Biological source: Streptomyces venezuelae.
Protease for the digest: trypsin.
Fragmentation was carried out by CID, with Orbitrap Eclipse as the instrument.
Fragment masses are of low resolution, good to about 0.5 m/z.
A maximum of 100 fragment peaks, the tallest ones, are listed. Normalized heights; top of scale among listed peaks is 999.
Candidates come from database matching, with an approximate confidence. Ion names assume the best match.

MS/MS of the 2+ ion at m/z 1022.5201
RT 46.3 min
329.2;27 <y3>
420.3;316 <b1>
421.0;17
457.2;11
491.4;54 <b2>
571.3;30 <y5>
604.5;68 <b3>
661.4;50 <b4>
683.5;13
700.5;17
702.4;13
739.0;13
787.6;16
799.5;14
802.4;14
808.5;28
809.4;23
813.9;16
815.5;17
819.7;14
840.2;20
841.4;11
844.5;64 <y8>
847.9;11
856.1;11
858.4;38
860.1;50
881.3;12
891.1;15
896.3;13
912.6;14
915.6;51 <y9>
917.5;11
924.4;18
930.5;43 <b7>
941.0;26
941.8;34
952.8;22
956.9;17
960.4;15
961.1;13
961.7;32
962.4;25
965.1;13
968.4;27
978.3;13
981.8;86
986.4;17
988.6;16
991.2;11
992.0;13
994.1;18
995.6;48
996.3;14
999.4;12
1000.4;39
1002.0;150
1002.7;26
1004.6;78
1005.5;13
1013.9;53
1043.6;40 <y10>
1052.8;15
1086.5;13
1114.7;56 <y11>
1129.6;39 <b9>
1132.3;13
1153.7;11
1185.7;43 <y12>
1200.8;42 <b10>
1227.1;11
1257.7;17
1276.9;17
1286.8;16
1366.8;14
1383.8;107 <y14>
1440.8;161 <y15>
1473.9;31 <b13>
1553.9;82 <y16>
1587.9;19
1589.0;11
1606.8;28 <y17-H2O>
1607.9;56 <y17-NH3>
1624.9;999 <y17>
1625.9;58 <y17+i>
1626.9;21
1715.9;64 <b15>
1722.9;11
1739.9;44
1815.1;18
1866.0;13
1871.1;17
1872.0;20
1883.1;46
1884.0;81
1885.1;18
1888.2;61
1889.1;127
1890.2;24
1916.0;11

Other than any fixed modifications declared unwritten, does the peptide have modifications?
Yes. Mods: a TMTpro tag on the N-terminus.

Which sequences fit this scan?
[TMTpro]-DALGPTAAQAGSENQPGR
Confidence: 0.99

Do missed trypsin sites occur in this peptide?
There are none.

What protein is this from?
Alanine--tRNA ligase (alaS, A0A5P2AZ08), residues 585 to 602.